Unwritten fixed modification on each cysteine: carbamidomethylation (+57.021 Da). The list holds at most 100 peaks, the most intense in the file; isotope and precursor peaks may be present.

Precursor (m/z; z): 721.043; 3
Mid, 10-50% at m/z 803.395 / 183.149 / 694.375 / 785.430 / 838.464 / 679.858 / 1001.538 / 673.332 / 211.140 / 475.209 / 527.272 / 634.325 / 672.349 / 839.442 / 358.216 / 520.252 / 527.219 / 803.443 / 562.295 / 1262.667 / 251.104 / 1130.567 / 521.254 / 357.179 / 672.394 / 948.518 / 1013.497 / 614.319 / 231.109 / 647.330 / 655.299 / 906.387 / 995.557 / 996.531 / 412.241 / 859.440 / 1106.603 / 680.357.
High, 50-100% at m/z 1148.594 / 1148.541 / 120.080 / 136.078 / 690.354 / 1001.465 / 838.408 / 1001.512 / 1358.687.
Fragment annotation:
  694.375 y6
  1001.512 y9 +YGS
  1148.541 y10 +F
  1358.687 y12 +PL
  679.858 y12²⁺
  357.179 b3 +QLD
  520.252 b4 +Y
  690.354 b6 +LG
  803.443 b7 +I
  1130.567 y10-H2O
  672.349 b6-H2O
  673.332 b6-NH3
  785.430 b7-H2O
  995.557 b9-H2O
  996.531 b9-NH3
  358.216 internal PLF
  120.080 imm. F
  136.078 imm. Y
  680.357 y12²⁺ M+1
Candidate: QLDYLGIPLFYGSGLTEFK
Match confidence: 90%
Modified residues: none; Formula: C104H153N21O29; Calculated mass: 2160.1143 Da; Explained intensity: 45%; Backbone bonds with an ion: 7 of 18; Source protein: Serine/threonine-protein kinase VRK2 (VRK2, Q86Y07); Location: 94-112; Taxon: Homo sapiens; Observed mass: 2160.107 Da

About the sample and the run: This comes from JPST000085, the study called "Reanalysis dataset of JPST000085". The sample material stems from Homo sapiens. Sample details: strain: 585A1 induced pluripotent stem cell line; material: cells. The proteins had been digested by trypsin. Instrument of acquisition: TripleTOF 5600.